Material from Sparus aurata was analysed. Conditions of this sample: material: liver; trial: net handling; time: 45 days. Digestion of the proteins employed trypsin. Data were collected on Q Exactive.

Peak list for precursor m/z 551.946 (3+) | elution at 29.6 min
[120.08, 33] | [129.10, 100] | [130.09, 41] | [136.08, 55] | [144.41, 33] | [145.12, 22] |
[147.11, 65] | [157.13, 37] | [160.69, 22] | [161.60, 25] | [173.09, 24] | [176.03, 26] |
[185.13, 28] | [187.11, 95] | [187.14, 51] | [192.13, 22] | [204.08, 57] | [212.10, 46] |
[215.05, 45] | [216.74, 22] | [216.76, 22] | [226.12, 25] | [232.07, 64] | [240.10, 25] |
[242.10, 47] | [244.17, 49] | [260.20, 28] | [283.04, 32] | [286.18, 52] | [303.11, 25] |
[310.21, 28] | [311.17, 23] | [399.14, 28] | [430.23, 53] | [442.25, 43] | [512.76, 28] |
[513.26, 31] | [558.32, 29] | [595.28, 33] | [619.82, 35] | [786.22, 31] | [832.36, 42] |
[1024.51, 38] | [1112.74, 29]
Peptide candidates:
1. AC[Carbamidomethyl]ALTIAEEHKPGEK 0.99
PTMs: carbamidomethylation on C2 | Formula: C70H116N20O24S | Matched intensity: 37% | Cleavages seen: 7 of 14 | Species: Sparus aurata | Residues the ladder does not order: A1-C2, T5-I6, A7-H10, P12-E14
Marked peaks: 129.10 [y1-18], 130.09 [y1-17], 147.11 [y1], 204.08 [a2], 232.07 [b2], 286.18 [ALT internal], 303.11 [b3], 430.23 [y4], 512.76 [y9^2], 513.26 [y9^2 iso1], 558.32 [y5], 619.82 [y11^2], 1024.51 [y9]